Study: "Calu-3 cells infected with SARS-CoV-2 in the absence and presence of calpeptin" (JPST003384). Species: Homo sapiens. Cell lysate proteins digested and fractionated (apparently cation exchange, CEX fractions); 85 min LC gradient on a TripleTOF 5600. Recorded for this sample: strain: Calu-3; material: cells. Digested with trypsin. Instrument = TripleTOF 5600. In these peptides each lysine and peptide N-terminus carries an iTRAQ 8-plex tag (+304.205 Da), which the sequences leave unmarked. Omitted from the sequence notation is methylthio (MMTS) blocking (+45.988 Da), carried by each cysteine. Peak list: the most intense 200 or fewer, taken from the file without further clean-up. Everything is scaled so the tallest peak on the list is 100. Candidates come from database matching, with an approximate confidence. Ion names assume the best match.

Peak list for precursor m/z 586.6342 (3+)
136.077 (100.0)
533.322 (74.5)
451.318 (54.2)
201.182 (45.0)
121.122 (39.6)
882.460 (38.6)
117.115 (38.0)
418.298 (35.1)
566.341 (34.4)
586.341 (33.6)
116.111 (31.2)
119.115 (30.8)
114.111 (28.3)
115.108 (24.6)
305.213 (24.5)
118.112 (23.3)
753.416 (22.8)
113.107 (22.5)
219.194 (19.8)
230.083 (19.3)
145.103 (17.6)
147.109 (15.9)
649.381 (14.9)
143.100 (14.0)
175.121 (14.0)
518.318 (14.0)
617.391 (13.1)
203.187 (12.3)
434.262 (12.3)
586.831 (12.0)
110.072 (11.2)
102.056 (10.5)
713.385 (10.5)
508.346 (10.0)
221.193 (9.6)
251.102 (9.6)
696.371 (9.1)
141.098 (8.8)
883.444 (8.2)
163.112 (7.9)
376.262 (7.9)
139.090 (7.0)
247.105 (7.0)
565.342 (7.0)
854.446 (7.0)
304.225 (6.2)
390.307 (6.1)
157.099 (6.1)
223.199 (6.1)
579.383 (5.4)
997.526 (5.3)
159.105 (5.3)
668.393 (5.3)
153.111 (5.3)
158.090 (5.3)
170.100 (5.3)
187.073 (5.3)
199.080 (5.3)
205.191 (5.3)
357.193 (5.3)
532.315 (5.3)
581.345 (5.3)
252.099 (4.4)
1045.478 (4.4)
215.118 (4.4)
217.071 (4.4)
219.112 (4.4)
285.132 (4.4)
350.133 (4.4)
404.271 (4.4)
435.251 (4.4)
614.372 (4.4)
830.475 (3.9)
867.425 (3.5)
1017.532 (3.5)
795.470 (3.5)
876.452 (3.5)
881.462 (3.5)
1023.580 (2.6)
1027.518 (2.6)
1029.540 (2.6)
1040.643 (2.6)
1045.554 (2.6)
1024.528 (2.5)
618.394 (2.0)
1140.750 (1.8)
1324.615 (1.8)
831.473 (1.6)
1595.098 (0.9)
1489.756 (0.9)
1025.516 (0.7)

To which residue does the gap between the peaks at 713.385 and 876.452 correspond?
The spacing comes out at 163.067. That corresponds to tyrosine (Y), residue mass 163.063.

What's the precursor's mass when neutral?
Take the m/z, subtract 1.00728, multiply what remains by 3, and you get 1756.881 Da.

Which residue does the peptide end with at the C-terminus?
K, that is, lysine.

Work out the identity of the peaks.
451.318 -> y1 | 566.341 -> y2 | 713.385 -> y3 | 357.193 -> y3++ | 876.452 -> y4 | 418.298 -> b1 | 533.322 -> b2 | 753.416 -> b4 | 882.460 -> b5 | 649.381 -> y3-CH4SO | 1045.478 -> y6-NH3 | 1027.518 -> b6-H2O | 390.307 -> a1 | 668.393 -> a3 | 187.073 -> internal-GE | 350.133 -> internal-YGE | 102.056 -> imm E | 136.077 -> imm Y | 305.213 -> tag ion | 113.107 -> tag reporter | 114.111 -> tag reporter | 115.108 -> tag reporter | 116.111 -> tag reporter | 117.115 -> tag reporter | 118.112 -> tag reporter | 119.115 -> tag reporter | 121.122 -> tag reporter

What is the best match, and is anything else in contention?
IDYGEYM[+15.9949]DK (prob. 0.99)

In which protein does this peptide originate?
Single-stranded DNA-binding protein, mitochondrial (SSBP1, Q04837), residues 114 to 122.

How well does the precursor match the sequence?
The calculated m/z is 586.6340, so the error is +0.3 ppm.